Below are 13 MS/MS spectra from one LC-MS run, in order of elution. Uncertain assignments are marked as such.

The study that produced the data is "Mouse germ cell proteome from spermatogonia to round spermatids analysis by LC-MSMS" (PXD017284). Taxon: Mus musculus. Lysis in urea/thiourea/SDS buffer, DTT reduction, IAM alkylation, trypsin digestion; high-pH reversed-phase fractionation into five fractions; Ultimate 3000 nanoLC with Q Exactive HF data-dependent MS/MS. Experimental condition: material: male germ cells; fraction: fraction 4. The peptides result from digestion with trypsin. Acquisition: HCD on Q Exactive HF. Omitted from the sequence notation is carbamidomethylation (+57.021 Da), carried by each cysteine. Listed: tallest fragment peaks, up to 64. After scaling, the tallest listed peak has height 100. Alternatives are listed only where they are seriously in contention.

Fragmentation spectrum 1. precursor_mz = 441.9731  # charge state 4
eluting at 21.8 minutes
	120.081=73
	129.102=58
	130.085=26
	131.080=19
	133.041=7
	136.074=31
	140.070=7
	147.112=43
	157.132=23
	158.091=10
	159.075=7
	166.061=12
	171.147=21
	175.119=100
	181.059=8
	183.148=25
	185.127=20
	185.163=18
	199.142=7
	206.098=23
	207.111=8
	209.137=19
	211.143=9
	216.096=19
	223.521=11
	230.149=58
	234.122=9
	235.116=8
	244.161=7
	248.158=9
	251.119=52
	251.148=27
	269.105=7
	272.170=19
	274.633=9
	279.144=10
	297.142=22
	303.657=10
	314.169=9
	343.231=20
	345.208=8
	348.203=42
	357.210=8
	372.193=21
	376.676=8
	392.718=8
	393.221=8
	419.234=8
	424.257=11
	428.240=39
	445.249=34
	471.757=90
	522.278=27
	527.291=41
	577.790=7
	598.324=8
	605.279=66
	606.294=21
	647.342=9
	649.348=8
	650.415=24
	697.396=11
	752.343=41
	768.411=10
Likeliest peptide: PIHMNETSATRPSPAR
ID confidence: 99%
Formula: C73H121N25O24S
Theoretical neutral mass: 1763.8737 Da
Observed mass: 1763.863 Da
Residues the ladder does not order: P1-I2, M4-N5, T10-R11, P12-A15
Peaks accounted for:
ion	m/z
y1+	175.119
y5+	527.291
y7++	392.718
y8++	428.240
y9++	471.757
y10++	522.278
b2+	211.143
b3+	348.203
b5++	297.142
y1-NH3+	158.091
y4-NH3++	207.111
y8-H2O++	419.234
y11-H2O++	577.790
a2+	183.148

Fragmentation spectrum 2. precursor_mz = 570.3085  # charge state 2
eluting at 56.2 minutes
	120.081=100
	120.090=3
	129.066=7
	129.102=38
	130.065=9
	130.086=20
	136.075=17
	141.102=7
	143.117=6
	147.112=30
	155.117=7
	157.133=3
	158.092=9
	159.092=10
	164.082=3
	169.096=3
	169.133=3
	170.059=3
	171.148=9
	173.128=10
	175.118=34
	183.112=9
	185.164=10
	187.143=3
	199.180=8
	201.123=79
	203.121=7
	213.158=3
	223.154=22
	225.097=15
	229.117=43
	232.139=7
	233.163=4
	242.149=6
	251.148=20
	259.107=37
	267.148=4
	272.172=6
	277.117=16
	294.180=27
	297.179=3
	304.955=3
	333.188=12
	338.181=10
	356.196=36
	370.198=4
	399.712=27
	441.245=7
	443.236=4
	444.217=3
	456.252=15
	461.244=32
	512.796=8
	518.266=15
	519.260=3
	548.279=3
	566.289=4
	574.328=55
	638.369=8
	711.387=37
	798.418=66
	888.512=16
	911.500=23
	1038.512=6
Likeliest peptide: N[Deamidated]LLSHLQTGR
ID confidence: 99%
Formula: C48H82N16O16
Theoretical neutral mass: 1138.6095 Da
Observed mass: 1138.602 Da
Residues the ladder does not order: none
Peaks accounted for:
ion	m/z
y1+	175.118
y2+	232.139
y3+	333.188
y4+	461.244
y5+	574.328
y6+	711.387
y6++	356.196
y7+	798.418
y7++	399.712
y8+	911.500
y8++	456.252
y9++	512.796
b2+	229.117
b5+	566.289
y1-NH3+	158.092
y4-H2O+	443.236
y4-NH3+	444.217
b5-H2O+	548.279
a2+	201.123
internal HL-CO	223.154
internal SH	225.097
internal LQ	242.149
internal HL	251.148
internal LSH	338.181

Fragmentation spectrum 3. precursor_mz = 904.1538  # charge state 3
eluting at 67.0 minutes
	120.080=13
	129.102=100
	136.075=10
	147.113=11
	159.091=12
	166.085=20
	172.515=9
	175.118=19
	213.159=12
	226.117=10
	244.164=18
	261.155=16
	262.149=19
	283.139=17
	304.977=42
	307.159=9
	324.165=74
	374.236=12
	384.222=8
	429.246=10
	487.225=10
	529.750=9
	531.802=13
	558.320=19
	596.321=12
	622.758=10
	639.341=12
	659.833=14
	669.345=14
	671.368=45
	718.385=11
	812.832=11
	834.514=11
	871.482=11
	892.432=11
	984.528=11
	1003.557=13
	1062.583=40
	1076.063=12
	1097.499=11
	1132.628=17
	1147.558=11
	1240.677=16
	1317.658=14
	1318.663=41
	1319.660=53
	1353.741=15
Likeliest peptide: KAGTTVPESIHSFIGDGLVKPEALNK at M+2
ID confidence: 90%
Formula: C121H198N32O38
Theoretical neutral mass: 2707.4545 Da
Observed mass: 2709.440 Da (M+2 peak)
Residues the ladder does not order: K1-V6, P7-I10, H11-F13, G15-K20, P21-A23
Peaks accounted for:
ion	m/z
y1+	147.113
y2+	261.155
y3+	374.236
y6+	671.368
y12+	1240.677
y13+	1353.741
y20++	1076.063
b6+	558.320
b10+	984.528
y1-H2O+	129.102
b3-H2O++	120.080
b13-H2O++	669.345

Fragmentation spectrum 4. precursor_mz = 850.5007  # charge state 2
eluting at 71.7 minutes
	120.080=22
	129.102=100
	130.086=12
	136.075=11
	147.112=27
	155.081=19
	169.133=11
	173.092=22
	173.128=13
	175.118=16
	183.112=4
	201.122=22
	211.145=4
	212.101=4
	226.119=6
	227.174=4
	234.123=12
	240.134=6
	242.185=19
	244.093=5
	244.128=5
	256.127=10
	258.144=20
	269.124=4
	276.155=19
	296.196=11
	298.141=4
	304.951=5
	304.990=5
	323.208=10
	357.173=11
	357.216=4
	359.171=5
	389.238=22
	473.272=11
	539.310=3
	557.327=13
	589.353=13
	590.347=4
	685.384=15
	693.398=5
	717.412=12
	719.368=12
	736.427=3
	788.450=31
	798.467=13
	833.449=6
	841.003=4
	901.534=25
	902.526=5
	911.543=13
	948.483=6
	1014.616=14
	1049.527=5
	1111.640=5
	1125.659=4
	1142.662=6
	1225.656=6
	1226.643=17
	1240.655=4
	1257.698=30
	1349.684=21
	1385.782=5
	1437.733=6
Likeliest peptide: LSLKDQLIAQSLLEK at M+1
ID confidence: 99%
Formula: C76H135N19O24
Theoretical neutral mass: 1697.9927 Da
Observed mass: 1698.987 Da (M+1 peak)
Residues the ladder does not order: L1-S2, S11-L12
Peaks accounted for:
ion	m/z
y1+	147.112
y2+	276.155
y3+	389.238
y5+	589.353
y6+	717.412
y7+	788.450
y8+	901.534
y9+	1014.616
y11+	1257.698
y12+	1385.782
y12++	693.398
b2+	201.122
b5+	557.327
b6+	685.384
b7+	798.467
b8+	911.543
y1-H2O+	129.102
y1-NH3+	130.086
y2-H2O+	258.144
b2-H2O+	183.112
b3-H2O+	296.196
a2+	173.128
internal LI	227.174
internal LK	242.185
internal DQ	244.093
internal KD	244.128
internal DQL	357.173

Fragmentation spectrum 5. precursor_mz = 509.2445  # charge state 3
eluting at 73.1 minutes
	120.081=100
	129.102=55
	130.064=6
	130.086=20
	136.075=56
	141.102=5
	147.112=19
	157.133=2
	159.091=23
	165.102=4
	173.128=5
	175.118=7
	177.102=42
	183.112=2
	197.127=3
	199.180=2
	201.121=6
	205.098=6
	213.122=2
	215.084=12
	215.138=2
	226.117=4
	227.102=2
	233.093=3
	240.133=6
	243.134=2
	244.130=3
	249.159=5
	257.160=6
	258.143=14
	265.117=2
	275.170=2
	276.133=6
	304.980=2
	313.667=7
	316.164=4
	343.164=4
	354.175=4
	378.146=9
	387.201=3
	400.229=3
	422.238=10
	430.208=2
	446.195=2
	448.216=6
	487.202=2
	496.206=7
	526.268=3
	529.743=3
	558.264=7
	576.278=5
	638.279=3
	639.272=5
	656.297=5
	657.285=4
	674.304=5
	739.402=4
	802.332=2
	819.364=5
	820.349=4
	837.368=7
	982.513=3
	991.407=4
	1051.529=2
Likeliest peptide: GFKDQIYDIFQK and an aluminium ion in place of three protons (+23.958 Da), position not fixed by the fragments
ID confidence: 90%
Observed mass: 1524.712 Da
Peaks accounted for:
ion	m/z
y1+	147.112
y2+	275.170
y3+	422.238
y5+	674.304
y6+	837.368
b2+	205.098
b4+	448.216
b5+	576.278
b8+	991.407
b8++	496.206
y1-H2O+	129.102
y1-NH3+	130.086
y2-H2O+	257.160
y2-NH3+	258.143
y5-H2O+	656.297
y5-NH3+	657.285
y6-H2O+	819.364
y6-NH3+	820.349
b3-NH3+	316.164
b4-H2O+	430.208
b5-H2O+	558.264
b8-H2O++	487.202
a2+	177.102
internal KD	244.130
internal FQ	276.133
imm(F)	120.081
imm(Y)	136.075

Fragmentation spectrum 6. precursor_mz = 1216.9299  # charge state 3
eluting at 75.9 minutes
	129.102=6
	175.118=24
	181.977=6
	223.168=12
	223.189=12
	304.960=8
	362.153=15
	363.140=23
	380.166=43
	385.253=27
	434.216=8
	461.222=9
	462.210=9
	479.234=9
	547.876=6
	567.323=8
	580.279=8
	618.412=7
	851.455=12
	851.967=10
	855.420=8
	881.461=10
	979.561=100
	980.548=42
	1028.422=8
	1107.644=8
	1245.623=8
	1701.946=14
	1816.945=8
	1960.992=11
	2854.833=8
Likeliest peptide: QNHVTADDFMQTSVIGSN[Deamidated]GYFLNKPALQGQPLR at M+1
ID confidence: 85%
Formula: C160H247N45O51S
Theoretical neutral mass: 3646.7838 Da
Observed mass: 3647.768 Da (M+1 peak)
Residues the ladder does not order: Q1-H3, A6-F9, M10-I15, G16-S17, G19-N23, P25-Q30, P31-L32
Peaks accounted for:
ion	m/z
y1+	175.118
y3+	385.253
y9+	979.561
y10+	1107.644
y15+	1701.946
y15++	851.455
y16+	1816.945
y18+	1960.992
b3+	380.166
b4+	479.234
b5+	580.279
b9+	1028.422
b3-H2O+	362.153
b3-NH3+	363.140
b4-H2O+	461.222
b4-NH3+	462.210

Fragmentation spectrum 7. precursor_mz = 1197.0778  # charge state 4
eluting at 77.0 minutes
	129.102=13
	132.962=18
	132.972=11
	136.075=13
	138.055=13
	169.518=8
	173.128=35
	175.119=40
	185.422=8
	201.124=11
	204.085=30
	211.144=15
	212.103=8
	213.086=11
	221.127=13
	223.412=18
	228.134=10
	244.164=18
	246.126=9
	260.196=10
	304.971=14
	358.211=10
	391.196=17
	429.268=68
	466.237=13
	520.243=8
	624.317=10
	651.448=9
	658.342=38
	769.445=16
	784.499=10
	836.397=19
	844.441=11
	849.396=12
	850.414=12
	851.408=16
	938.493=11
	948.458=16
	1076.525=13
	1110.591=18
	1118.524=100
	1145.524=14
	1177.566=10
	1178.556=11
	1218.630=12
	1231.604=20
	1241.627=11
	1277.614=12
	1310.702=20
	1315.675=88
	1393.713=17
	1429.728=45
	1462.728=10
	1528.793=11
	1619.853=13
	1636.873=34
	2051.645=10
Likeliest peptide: TFTSQHFVQTPNKPDVTNENVFCIYQSAVNPPHYELIYQR at M+3
ID confidence: 85%
Formula: C216H317N57O65S
Theoretical neutral mass: 4781.2973 Da
Observed mass: 4784.282 Da (M+3 peak)
Residues the ladder does not order: T1-F7, P11-A28, P32-I37, Y38-Q39
Peaks accounted for:
ion	m/z
y1+	175.119
y3+	466.237
y9+	1218.630
y10+	1315.675
y10++	658.342
y11+	1429.728
y12+	1528.793
b7+	849.396
b8+	948.458
b9+	1076.525
b10+	1177.566
b29+++	1118.524
a2+	221.127
imm(Y)	136.075

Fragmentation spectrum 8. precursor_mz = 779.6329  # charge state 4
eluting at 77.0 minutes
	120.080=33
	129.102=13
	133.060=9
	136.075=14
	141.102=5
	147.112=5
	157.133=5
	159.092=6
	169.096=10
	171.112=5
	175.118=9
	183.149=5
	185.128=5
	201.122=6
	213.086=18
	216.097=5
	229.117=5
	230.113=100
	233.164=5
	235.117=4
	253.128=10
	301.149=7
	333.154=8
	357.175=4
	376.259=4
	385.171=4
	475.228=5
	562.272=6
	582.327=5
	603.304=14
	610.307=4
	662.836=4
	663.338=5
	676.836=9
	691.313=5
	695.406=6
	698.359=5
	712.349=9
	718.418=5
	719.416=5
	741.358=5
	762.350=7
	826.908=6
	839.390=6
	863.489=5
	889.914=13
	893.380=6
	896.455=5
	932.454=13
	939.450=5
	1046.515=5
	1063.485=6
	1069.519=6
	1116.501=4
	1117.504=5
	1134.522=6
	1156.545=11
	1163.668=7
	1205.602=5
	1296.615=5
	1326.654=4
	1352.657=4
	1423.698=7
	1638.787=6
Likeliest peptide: IDQKPLPATDSAVTSTFWSHGLAEMAGQR at M+1
ID confidence: 99%
Formula: C136H212N38O44S
Theoretical neutral mass: 3113.5240 Da
Observed mass: 3114.502 Da (M+1 peak)
Residues the ladder does not order: I1-D2, K4-P5, P7-A8, T9-A12, S15-W18, G21-L22, M25-Q28
Peaks accounted for:
ion	m/z
y1+	175.118
y5+	562.272
y6+	691.313
y7+	762.350
y9+	932.454
y10+	1069.519
y11+	1156.545
y15++	839.390
y16++	889.914
y17++	939.450
b2+	229.117
b3+	357.175
b5+	582.327
b6+	695.406
b8+	863.489
y21-H2O++	1117.504
b12-H2O++	610.307
a2+	201.122
internal PATD	385.171
imm(F)	120.080
imm(W)	159.092

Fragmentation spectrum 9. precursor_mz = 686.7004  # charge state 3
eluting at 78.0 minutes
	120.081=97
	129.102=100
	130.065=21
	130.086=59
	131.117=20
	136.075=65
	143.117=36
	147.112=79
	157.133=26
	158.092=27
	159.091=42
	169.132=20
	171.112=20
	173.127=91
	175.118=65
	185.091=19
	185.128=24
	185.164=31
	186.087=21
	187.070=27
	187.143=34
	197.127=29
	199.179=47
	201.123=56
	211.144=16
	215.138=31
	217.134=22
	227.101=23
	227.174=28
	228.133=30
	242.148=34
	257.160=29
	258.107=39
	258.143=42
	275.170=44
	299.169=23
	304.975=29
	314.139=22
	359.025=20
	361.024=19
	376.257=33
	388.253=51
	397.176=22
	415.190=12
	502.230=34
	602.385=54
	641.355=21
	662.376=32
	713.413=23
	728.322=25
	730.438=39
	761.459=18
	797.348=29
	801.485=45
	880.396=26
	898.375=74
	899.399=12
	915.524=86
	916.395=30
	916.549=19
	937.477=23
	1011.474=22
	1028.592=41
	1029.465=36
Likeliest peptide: VPSMSPESTLLNAQTLIQK at M+1
ID confidence: 99%
Formula: C89H153N23O30S
Theoretical neutral mass: 2056.0874 Da
Observed mass: 2057.079 Da (M+1 peak)
Residues the ladder does not order: V1-P2, S3-S5, P6-E7, S8-T9, T15-L16
Peaks accounted for:
ion	m/z
y1+	147.112
y2+	275.170
y3+	388.253
y5+	602.385
y6+	730.438
y7+	801.485
y8+	915.524
y9+	1028.592
b2+	197.127
b5+	502.230
b7+	728.322
b9+	916.395
y1-H2O+	129.102
y1-NH3+	130.086
y2-H2O+	257.160
y2-NH3+	258.143
y6-NH3+	713.413
b8-H2O+	797.348
b10-H2O+	1011.474
a2+	169.132
internal LNA	299.169
internal NAQT	415.190

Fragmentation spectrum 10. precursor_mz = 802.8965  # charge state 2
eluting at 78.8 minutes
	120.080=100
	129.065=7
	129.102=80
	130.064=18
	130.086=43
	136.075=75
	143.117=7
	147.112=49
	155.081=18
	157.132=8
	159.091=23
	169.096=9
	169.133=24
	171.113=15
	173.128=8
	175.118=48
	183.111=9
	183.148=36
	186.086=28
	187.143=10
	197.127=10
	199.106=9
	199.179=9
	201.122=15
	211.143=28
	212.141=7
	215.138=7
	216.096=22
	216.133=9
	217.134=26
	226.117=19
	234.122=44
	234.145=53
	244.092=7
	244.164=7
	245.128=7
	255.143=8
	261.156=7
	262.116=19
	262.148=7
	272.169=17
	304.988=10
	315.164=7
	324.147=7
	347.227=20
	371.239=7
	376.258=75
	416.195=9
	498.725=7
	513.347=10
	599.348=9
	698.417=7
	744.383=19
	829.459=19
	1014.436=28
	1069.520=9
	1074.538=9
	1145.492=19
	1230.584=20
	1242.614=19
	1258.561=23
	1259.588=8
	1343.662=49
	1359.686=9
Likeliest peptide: NFTTEQVTAMLLSK with a sodium ion in place of a proton (+21.982 Da) (unlocalised)
ID confidence: 90%
Observed mass: 1603.778 Da
Peaks accounted for:
ion	m/z
y1+	147.112
y2+	234.145
y3+	347.227
y11+	1242.614
y12+	1343.662
b2+	262.116
b9+	1014.436
b10+	1145.492
b11+	1258.561
y1-H2O+	129.102
y1-NH3+	130.086
y2-H2O+	216.133
a2+	234.122
imm(F)	120.080

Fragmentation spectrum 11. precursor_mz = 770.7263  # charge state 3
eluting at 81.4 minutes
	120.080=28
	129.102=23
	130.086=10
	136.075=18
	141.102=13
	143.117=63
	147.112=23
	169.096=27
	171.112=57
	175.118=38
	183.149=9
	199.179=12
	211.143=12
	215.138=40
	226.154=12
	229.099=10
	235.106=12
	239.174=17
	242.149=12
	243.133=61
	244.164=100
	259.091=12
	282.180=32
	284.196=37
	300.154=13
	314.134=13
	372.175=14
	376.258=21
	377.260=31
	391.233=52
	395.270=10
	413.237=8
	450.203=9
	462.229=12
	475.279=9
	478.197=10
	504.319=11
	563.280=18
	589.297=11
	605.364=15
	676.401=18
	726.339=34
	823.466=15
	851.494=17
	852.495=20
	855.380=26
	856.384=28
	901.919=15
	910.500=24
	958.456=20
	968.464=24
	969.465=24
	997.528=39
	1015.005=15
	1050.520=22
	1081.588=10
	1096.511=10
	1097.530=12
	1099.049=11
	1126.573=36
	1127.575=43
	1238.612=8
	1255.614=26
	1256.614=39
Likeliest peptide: unassigned
Observed mass: 2309.157 Da

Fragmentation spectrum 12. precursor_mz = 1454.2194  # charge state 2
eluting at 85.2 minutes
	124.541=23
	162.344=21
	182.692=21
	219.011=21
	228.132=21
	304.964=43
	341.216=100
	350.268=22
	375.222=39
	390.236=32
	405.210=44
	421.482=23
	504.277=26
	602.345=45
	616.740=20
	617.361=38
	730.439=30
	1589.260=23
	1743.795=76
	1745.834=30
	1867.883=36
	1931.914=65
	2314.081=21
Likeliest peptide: LVQYLLMNPTNDGGQWDM[Oxidation]LVNIVEK at M+1
ID confidence: 90%
Formula: C129H204N32O40S2
Theoretical neutral mass: 2905.4354 Da
Observed mass: 2906.424 Da (M+1 peak)
Residues the ladder does not order: L1-Q3, M7-N8, P9-V20, N21-I22, V23-K25
Peaks accounted for:
ion	m/z
y3+	375.222
y5+	602.345
y17+	1931.914
b3+	341.216
b4+	504.277
b5+	617.361
b6+	730.439
internal VQ	228.132
internal YLL	390.236
internal QYL	405.210

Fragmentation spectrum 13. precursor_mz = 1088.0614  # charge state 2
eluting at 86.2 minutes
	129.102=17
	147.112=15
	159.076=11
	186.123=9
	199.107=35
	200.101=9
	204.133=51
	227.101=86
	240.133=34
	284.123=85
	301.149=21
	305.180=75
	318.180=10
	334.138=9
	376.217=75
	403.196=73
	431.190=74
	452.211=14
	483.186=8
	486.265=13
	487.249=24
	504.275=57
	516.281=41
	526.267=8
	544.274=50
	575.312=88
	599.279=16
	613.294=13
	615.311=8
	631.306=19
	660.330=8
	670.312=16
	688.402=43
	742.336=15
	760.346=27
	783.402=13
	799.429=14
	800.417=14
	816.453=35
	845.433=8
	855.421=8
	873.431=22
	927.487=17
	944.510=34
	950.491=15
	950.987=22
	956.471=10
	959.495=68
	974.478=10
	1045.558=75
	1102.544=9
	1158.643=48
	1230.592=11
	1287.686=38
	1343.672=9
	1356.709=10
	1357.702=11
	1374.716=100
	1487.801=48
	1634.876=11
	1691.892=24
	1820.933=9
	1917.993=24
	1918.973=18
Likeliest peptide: ASVPEGFLSELTQQLAQATGK
ID confidence: 90%
Formula: C95H155N25O33
Theoretical neutral mass: 2174.1219 Da
Observed mass: 2174.108 Da
Residues the ladder does not order: A1-S2
Peaks accounted for:
ion	m/z
y1+	147.112
y2+	204.133
y3+	305.180
y4+	376.217
y5+	504.275
y6+	575.312
y7+	688.402
y8+	816.453
y9+	944.510
y10+	1045.558
y11+	1158.643
y12+	1287.686
y13+	1374.716
y14+	1487.801
y15+	1634.876
y16+	1691.892
y17+	1820.933
y18+	1917.993
y18++	959.495
b2+	159.076
y1-H2O+	129.102
y2-H2O+	186.123
y5-H2O+	486.265
y5-NH3+	487.249
y8-NH3+	799.429
y9-NH3+	927.487
y13-H2O+	1356.709
y13-NH3+	1357.702
y18-H2O++	950.491
y18-NH3++	950.987
b3-H2O+	240.133
b7-H2O+	670.312
b8-H2O+	783.402
internal PE-CO	199.107
internal AQ	200.101
internal PE	227.101
internal PEG	284.123
internal QAT	301.149
internal GFL	318.180
internal EGF	334.138
internal PEGF	431.190
internal PEGFL	544.274
internal PEGFLS	631.306